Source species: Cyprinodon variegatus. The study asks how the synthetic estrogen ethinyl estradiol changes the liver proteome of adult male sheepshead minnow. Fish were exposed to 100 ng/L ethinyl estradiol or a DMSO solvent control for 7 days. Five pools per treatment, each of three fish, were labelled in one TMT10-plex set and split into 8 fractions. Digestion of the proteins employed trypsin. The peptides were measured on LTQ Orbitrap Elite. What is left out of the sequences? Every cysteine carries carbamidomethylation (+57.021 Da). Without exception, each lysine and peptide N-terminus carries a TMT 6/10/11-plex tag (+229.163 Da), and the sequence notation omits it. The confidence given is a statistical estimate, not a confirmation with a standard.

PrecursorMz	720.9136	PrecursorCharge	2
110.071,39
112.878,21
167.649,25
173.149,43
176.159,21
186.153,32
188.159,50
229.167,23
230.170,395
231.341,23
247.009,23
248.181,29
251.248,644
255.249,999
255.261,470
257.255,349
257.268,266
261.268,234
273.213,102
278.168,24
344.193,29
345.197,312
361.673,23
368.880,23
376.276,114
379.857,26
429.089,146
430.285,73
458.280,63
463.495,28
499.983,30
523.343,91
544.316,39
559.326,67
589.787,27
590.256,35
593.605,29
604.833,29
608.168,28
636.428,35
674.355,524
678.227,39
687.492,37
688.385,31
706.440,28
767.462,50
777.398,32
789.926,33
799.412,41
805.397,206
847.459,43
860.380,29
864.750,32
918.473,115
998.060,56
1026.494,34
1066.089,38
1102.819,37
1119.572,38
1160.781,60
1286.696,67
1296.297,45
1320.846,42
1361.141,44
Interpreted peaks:
mz,ion
376.276,y1
523.343,y2
636.428,y3
767.462,y4
345.197,b1
458.280,b2
559.326,b3
674.355,b4
805.397,b5
918.473,b6
430.285,a2
777.398,a5
230.170,whole tag
Interpretation: DLTN[Deamidated]MLFK
How sure: 0.99
Mods: deamidation on N4
Chemical formula: C60[13C]8H111N11[15N]2O18S
Calculated monoisotopic mass: 1439.8100 Da
Explained intensity: 31%
Bonds covered: 7 of 7
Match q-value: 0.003
Source protein: Alpha-1,4 glucan phosphorylase (A0A3Q2CIL7)
Taxon: Cyprinodon variegatus
Neutral mass: 1439.813 Da
Residues whose order the peaks leave open: none